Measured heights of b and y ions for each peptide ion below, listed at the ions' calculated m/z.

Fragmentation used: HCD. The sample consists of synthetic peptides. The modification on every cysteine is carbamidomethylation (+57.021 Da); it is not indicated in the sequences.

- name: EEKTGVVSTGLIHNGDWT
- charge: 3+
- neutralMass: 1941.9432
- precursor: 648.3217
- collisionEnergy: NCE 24
m/z        RA         Ion
120.066    100        y1
306.145    18         y2
372.200    5          b7++
488.235    6          b4
551.293    8          b11++
557.270    6          y10++
600.786    4          y11++
644.325    16         b6
676.364    6          b13++
729.295    7          y6
733.386    6          b14++
743.393    12         b7
819.410    76         b16++
830.425    13         b8
842.379    10         y7
912.450    41         b17++
955.463    14         y8
1012.485   22         y9
1200.564   7          y11

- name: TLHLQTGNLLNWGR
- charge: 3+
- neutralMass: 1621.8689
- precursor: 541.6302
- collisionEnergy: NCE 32
m/z        RA         Ion
175.119    4          y1
209.614    1          y3++
215.139    1          b2
232.140    8          y2
233.145    1          b4++
266.635    1          y4++
297.174    1          b5++
323.177    2          y5++
347.698    1          b6++
352.198    12         b3
376.208    1          b7++
379.719    1          y6++
418.220    21         y3
433.230    5          b8++
436.741    1          y7++
465.282    8          b4
489.772    7          b9++
532.263    100        y4
593.341    10         b5
603.336    1          b11++
636.346    1          y11++
645.347    49         y5
694.388    5          b6
696.375    1          b12++
704.876    1          y12++
751.410    5          b7
758.431    8          y6
865.453    32         b8
872.474    4          y7
929.495    1          y8
978.537    17         b9
1030.543   1          y9
1091.621   1          b10
1205.664   1          b11

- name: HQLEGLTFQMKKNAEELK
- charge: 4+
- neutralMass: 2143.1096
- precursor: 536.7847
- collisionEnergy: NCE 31
m/z        RA         Ion
147.113    25         y1
254.629    7          b4++
260.197    40         y2
266.125    39         b2
283.140    7          b5++
295.163    1          y5++
339.682    2          b6++
352.185    1          y6++
379.209    32         b3
389.239    6          y3
390.206    19         b7++
406.889    2          y10+++
416.232    3          y7++
455.911    22         y11+++
463.740    2          b8++
480.280    7          y8++
489.594    25         y12+++
508.251    17         b4
518.282    8          y4
519.273    5          b13+++
527.289    3          y13+++
527.769    8          b9++
545.800    31         y9++
546.296    21         y14+++
565.273    100        b5
589.319    8          y5
609.829    35         y10++
627.005    1          y16+++
628.981    2          b16+++
657.337    2          b11++
678.357    46         b6
683.363    74         y11++
703.362    12         y6
721.385    1          b12++
733.887    73         y12++
779.405    14         b7
790.429    3          y13++
818.940    14         y14++
831.457    12         y7
883.461    3          y15++
926.473    2          b8
959.552    6          y8
1054.532   2          b9
1090.593   6          y9
1218.651   1          y10

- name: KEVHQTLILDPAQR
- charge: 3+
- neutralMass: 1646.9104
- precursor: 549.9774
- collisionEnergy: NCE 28
m/z        RA         Ion
175.119    4          y1
236.137    20         y4++
293.651    4          y5++
303.178    1          y2
311.669    4          b5++
350.193    3          y6++
357.213    1          b3
362.193    18         b6++
374.215    3          y3
406.735    3          y7++
418.735    46         b7++
463.277    1          y8++
471.267    100        y4
475.277    39         b8++
494.272    6          b4
531.819    11         b9++
586.294    37         y5
589.332    21         b10++
622.331    3          b5
646.359    2          y11++
699.378    46         y6
723.378    7          b6
760.415    2          y13++
812.462    25         y7
836.462    21         b7
925.547    6          y8
949.547    12         b8
1026.594   3          y9
1062.631   2          b9
1177.658   2          b10

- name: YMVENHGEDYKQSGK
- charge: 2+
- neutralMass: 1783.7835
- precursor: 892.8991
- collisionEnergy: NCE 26
m/z        RA         Ion
291.166    83         y3
295.111    24         b2
394.180    16         b3
419.225    41         y4
523.222    16         b4
547.320    47         y5
631.792    52         y11++
696.313    19         y12++
710.383    100        y6
745.847    70         y13++
774.324    62         b6
825.410    20         y7
960.388    15         b8
1011.474   98         y9
1075.415   86         b9
1148.533   47         y10
1262.576   43         y11
1366.573   19         b11